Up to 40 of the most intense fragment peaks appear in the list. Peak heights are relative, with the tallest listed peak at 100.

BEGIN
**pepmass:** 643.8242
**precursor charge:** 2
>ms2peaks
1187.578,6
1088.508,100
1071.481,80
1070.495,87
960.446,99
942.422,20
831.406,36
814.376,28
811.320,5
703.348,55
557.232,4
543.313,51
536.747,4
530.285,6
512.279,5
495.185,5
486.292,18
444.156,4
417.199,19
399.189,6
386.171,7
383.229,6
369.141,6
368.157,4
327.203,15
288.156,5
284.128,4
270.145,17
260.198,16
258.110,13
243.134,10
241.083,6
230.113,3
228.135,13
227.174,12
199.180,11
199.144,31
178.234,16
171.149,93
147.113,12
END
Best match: VVQEQC(cam)GPELK
Confidence: 0.99
Molecular formula: C54H91N15O19S | Theoretical neutral mass: 1285.6336 Da | Precursor mass error: +0.2 ppm | Explained intensity: 83% | Bonds covered: 9 of 10 | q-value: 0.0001 | Protein's organism: Trichoplusia ni | Residues whose order the peaks leave open: P8-E9
Fragment matches: y1 = 147.113; a2 = 171.149; b2 = 199.144; internal VQ = 228.135; internal QE-CO = 230.113; internal EL = 243.134; internal QE = 258.110; y2 = 260.198; b3 = 327.203; internal QEQ-H2O = 368.157; internal QEQ = 386.171; internal C(cam)GPE = 444.156; y4 = 486.292; y5 = 543.313; y6 = 703.348; y7-NH3 = 814.376; y7 = 831.406; y8 = 960.446; y9-H2O = 1070.495; y9-NH3 = 1071.481; y9 = 1088.508; y10 = 1187.578

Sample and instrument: Species in the dataset: Spodoptera frugiperda and Trichoplusia ni. Recorded for this sample: strain: High Five; material: cells; extract: tryptic peptides, high pH reversed-phase prefractionated; method: MaxQuant Andromeda peak list, HCD FTMS. The digest was prepared with trypsin. Fragments with a clear isotope pattern were recalculated as singly charged ions.